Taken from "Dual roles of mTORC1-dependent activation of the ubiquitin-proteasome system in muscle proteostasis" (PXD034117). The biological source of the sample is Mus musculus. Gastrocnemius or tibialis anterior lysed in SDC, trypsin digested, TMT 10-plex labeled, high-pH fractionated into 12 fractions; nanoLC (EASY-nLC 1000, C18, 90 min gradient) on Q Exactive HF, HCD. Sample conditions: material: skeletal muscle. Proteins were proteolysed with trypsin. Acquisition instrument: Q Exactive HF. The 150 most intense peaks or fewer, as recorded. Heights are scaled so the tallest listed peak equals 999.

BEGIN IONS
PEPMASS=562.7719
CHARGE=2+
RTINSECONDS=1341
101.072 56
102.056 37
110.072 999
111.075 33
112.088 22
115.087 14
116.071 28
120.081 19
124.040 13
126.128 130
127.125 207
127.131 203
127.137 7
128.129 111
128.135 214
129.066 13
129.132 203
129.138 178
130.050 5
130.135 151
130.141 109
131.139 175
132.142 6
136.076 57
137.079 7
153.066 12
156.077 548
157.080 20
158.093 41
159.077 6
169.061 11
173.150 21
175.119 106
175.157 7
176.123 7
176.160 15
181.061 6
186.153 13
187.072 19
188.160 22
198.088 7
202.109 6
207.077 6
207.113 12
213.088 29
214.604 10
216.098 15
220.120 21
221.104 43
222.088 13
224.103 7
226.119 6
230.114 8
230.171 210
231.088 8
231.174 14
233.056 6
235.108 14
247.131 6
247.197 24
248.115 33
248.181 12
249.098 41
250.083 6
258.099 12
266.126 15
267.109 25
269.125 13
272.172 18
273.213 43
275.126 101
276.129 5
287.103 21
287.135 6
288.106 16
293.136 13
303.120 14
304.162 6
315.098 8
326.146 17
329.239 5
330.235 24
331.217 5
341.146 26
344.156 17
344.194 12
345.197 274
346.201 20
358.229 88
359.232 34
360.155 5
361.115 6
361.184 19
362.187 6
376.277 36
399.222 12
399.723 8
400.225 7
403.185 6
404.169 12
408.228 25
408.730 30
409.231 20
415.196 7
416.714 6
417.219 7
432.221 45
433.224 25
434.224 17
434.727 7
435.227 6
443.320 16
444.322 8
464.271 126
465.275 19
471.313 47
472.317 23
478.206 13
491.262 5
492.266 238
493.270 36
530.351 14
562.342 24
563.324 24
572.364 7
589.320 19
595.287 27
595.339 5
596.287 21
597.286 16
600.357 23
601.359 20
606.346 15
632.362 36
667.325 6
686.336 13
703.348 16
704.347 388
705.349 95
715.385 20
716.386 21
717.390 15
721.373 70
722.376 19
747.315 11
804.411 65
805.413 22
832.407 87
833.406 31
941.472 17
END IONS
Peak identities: Q immonium (101.07) | H immonium (110.07) | H immonium iso1 (111.08) | F immonium (120.08) | tag reporter (126.13) | tag reporter (127.13) | tag reporter (127.13) | tag reporter (127.14) | tag reporter (128.13) | tag reporter (128.14) | tag reporter (129.13) | tag reporter (129.14) | tag reporter (130.14) | tag reporter (130.14) | tag reporter (131.14) | tag reporter iso1 (132.14) | y1 (156.08) | y1 iso1 (157.08) | int PD (213.09) | tag ion (230.17) | tag ion iso1 (231.17) | int QH (266.13) | y2-H2O (275.13) | y2-H2O iso1 (276.13) | y2 (293.14) | int PDQ (341.15) | b1 (345.20) | b1 iso1 (346.20) | int FPD (360.16) | y3-H2O (403.19) | y3-NH3 (404.17) | a2 (464.27) | a2 iso1 (465.28) | int PDQH (478.21) | b2 (492.27) | b2 iso1 (493.27) | b3 (589.32) | b4-H2O (686.34) | b4 (704.35) | b4 iso1 (705.35) | a5 (804.41) | a5 iso1 (805.41) | b5 (832.41) | b5 iso1 (833.41)
Candidate peptides:
- [TMT6plex]-DFPDQHH, probability 95%
Chemical formula: C47[13C]4H70N13[15N]O15; Calculated monoisotopic mass: 1123.5250 Da; Cleavages seen: 6 of 6; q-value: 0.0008; Protein match: NADH dehydrogenase [ubiquinone] 1 beta subcomplex subunit 6 (Ndufb6, Q3UIU2); Location: 122-128; Species: Mus musculus; Stretches of unproven order: none